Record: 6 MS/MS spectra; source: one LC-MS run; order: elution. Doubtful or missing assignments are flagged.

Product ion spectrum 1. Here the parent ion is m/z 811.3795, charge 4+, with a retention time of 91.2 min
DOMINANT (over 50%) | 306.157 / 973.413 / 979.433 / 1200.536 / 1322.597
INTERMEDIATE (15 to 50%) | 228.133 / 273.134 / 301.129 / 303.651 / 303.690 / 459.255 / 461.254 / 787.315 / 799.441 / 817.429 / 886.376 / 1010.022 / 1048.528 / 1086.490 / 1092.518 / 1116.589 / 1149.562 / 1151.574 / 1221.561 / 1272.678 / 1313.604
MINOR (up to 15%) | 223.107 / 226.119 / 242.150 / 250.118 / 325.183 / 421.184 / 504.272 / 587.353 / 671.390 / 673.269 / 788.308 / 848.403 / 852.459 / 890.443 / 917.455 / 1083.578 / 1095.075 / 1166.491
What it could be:
#1 AFKNPLQLSYDTSGDEYLNLSVNHDDMR	highly likely
Backbone bonds with an ion: 12 of 27
Protein's organism: Streptococcus mutans
Measured neutral mass: 3241.489 Da
Ions assigned:
306.157	y2
325.183	NPL internal
421.184	y3
461.254	b4
671.390	b6
673.269	y5
787.315	y6
799.441	b7
886.376	y7
973.413	y8
1086.490	y9
1200.536	y10
1313.604	y11

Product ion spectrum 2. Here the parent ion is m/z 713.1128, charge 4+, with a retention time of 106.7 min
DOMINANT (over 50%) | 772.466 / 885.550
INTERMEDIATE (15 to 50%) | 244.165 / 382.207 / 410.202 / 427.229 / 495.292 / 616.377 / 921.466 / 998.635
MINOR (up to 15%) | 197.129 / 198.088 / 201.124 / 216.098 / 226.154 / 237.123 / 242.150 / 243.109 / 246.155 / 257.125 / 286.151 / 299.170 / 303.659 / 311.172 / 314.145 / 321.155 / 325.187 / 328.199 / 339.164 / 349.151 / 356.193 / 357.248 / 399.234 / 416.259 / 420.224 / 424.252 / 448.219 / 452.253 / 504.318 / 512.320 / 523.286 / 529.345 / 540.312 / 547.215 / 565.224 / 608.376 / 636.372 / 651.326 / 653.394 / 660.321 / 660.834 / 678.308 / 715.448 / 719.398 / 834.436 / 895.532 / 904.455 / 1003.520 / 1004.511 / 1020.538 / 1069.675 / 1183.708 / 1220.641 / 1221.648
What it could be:
#1 GAGYVLKDQATNTYFSLVSDNTFLPK	highly likely
Backbone bonds with an ion: 10 of 25
Protein's organism: Streptococcus mutans
Measured neutral mass: 2848.422 Da
Ions assigned:
226.154	y2-H2O
244.165	y2
321.155	a4
349.151	b4
357.248	y3
420.224	a5
448.219	b5
504.318	y4
651.326	b13-H2O++
834.436	y7
921.466	y8
1003.520	b10
1020.538	y9
1220.641	y11
1221.648	y11 isotope
Probably mixed in: LGANAILGVSIAVAR (2+, m/z 712.93): b3 242.150, y2 246.155, b4 356.193, y4 416.259, b5 427.229, y5 529.345, b6 540.312, y6 616.377, b7 653.394, y7 715.448, y8 772.466, y9 885.550, y10 998.635, y11 1069.675, y12 1183.708

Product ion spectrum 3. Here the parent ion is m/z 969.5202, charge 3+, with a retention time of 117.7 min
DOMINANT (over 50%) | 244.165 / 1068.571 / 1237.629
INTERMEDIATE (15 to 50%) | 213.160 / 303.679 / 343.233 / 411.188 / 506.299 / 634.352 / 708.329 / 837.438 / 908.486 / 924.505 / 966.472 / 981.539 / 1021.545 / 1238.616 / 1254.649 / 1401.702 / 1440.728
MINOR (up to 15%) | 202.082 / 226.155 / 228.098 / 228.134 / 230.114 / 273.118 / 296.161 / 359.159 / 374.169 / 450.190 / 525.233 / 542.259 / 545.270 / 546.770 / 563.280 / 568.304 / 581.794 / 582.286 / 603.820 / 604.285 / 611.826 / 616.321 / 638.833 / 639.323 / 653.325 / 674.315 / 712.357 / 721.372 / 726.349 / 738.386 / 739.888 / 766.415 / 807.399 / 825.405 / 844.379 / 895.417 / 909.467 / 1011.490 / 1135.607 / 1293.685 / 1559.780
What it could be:
#1 LVPPTDNKLAALNSAFWSGGTFIYVPK	highly likely
Backbone bonds with an ion: 11 of 26
Protein's organism: Streptococcus mutans
Measured neutral mass: 2905.539 Da
Ions assigned:
202.082	NS internal
213.160	b2
226.155	y2-H2O
228.134	LN internal
244.165	y2
273.118	NSA internal
296.161	PPT internal
343.233	y3
411.188	PPTD internal
506.299	y4
525.233	PPTDN internal
653.325	PPTDNK internal
924.505	y8
981.539	y9
1021.545	y19++
1068.571	y10
1237.629	y11-NH3
1254.649	y11
1401.702	y12
1559.780	y14

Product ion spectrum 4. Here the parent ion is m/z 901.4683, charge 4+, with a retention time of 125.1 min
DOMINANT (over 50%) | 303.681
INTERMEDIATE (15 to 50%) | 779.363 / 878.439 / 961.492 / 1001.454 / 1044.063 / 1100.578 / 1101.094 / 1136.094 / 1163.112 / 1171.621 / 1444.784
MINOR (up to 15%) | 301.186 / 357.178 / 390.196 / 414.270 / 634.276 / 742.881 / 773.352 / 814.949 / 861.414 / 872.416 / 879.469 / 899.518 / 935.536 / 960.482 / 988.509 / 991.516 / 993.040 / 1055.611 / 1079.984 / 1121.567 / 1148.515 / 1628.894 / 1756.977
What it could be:
#1 MIDEGVAGVEFIAANTDIQALSSSKAETVIQLGPK	highly likely
Backbone bonds with an ion: 15 of 34
Protein's organism: Streptococcus mutans
Measured neutral mass: 3601.844 Da
Ions assigned:
301.186	y3
390.196	SSSK internal
414.270	y4
773.352	b8
814.949	y16++
872.416	b9
935.536	y18++
993.040	y19++
1001.454	b10
1055.611	y10
1100.578	y21++
1136.094	y22++
1148.515	b11
1163.112	y23-NH3++
1171.621	y23++
1444.784	y14
1628.894	y16
1756.977	y17

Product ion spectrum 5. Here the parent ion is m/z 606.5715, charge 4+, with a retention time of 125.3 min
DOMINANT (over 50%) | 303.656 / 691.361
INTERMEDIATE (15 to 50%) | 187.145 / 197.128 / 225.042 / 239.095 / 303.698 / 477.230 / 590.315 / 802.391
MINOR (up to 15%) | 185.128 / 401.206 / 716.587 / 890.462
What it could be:
#1 GSSAEDIYKLAIITAAQTLDNTK	about even
Measured neutral mass: 2422.257 Da
Ions assigned:
401.206	y7-H2O++
477.230	y4
590.315	y5
691.361	y6
802.391	y7-NH3
890.462	y8

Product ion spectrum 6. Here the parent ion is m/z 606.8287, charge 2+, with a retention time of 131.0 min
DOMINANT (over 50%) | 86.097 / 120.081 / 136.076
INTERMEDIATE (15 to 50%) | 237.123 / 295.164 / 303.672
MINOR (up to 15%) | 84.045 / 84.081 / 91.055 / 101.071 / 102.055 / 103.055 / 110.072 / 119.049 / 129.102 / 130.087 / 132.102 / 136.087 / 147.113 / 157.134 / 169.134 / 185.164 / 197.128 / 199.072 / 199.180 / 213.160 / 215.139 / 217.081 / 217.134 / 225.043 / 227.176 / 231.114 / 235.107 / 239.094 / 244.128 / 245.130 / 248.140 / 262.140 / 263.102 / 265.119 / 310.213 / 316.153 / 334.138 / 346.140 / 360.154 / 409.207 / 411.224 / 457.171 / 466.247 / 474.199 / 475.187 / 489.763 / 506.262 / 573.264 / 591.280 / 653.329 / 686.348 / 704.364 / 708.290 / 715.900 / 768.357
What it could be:
#1 QFSEVLLTYL	highly likely
Backbone bonds with an ion: 4 of 9
Protein's organism: Streptococcus mutans
Measured neutral mass: 1211.643 Da
Ions assigned:
84.045	E-H2O immonium
86.097	L/I immonium
101.071	a1
102.055	E immonium
120.081	F immonium
132.102	y1
136.076	Y immonium
185.164	VL-CO internal
197.128	LT-H2O internal
199.072	SE-H2O internal
199.180	LL-CO internal
213.160	VL internal
215.139	LT internal
217.081	SE internal
227.176	LL internal
235.107	FS internal
237.123	TY-CO internal
248.140	a2
265.119	TY internal
295.164	y2
316.153	SEV internal
346.140	b3-NH3
474.199	b4-H2O
475.187	b4-NH3
573.264	b5-H2O
591.280	b5
686.348	b6-H2O
704.364	b6

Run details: Species sampled: Streptococcus mutans serotype C. Sample conditions: material: cytoplasmic membrane; medium: Terleckyj defined medium; genotype: wild type. The peptides result from digestion with trypsin. Recorded on Q Exactive HF.